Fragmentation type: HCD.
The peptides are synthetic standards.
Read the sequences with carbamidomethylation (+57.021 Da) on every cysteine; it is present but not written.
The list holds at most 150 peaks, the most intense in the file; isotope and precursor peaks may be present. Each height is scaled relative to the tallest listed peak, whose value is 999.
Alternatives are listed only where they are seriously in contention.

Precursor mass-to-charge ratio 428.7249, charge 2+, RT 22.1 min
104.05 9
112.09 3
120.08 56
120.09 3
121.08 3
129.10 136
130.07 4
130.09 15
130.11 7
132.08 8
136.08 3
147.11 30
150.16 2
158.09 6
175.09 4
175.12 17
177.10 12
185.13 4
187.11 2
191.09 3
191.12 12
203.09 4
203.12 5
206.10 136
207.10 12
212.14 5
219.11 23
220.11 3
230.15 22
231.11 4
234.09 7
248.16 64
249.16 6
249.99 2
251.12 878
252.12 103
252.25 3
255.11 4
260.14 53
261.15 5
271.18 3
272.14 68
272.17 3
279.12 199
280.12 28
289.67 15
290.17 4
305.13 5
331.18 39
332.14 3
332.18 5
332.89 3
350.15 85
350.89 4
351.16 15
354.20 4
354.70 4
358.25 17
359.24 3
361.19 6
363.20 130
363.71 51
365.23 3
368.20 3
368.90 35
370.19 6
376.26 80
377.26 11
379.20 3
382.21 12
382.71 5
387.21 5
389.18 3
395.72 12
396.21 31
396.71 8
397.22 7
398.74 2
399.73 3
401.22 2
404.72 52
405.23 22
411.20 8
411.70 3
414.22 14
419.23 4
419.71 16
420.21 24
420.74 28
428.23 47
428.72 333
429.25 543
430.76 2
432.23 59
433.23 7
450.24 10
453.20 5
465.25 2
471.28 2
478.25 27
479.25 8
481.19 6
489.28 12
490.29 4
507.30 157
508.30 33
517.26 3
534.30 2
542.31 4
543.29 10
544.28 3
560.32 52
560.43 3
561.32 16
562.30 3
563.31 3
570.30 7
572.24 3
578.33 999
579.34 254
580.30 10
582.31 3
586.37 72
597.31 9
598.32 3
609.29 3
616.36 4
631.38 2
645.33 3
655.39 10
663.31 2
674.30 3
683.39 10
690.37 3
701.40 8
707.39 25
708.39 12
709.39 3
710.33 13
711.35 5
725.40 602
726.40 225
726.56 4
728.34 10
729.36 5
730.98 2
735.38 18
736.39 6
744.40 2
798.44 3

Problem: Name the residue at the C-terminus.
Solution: K = lysine.

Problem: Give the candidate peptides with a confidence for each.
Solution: MFAMKTK (secure, 99%)

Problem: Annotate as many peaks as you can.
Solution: 104.05: immonium M | 120.08: immonium F | 121.08: immonium F+i | 129.10: y(1)-H2O | 130.09: y(1)-NH3 | 130.11: y(1)-H2O+i | 147.11: y(1) | 175.09: int AM-CO | 191.12: int FA-CO | 203.09: int AM | 219.11: int FA | 220.11: int FA+i | 230.15: y(2)-H2O | 248.16: y(2) | 249.16: y(2)+i | 251.12: a(2) | 252.12: a(2)+i | 260.14: int MK | 261.15: int MK+i | 279.12: b(2) | 280.12: b(2)+i | 289.67: y(5)(2+) | 290.17: y(5)(2+)+i | 331.18: int AMK | 332.14: b(3)-H2O | 332.18: int AMK+i | 350.15: b(3) | 351.16: b(3)+i | 354.20: y(6)-H2O(2+) | 358.25: y(3)-H2O | 361.19: int MKT | 363.20: y(6)(2+) | 363.71: y(6)(2+)+i | 376.26: y(3) | 377.26: y(3)+i | 419.71: parent-H2O(2+) | 420.21: parent-NH3(2+) | 428.72: parent(2+) | 432.23: int AMKT | 433.23: int AMKT+i | 453.20: a(4) | 478.25: int FAMK | 479.25: int FAMK+i | 481.19: b(4) | 489.28: y(4)-H2O | 490.29: y(4)-H2O+i | 507.30: y(4) | 508.30: y(4)+i | 560.32: y(5)-H2O | 578.33: y(5) | 579.34: y(5)+i | 609.29: b(5) | 707.39: y(6)-H2O | 708.39: y(6)-H2O+i | 709.39: y(6)-H2O+2i | 710.33: b(6) | 725.40: y(6) | 726.40: y(6)+i

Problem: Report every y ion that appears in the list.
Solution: y1, y2, y3, y4, y5 and y6.

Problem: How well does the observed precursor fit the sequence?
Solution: Compared with the calculated m/z (428.7246), the error amounts to +0.7 ppm.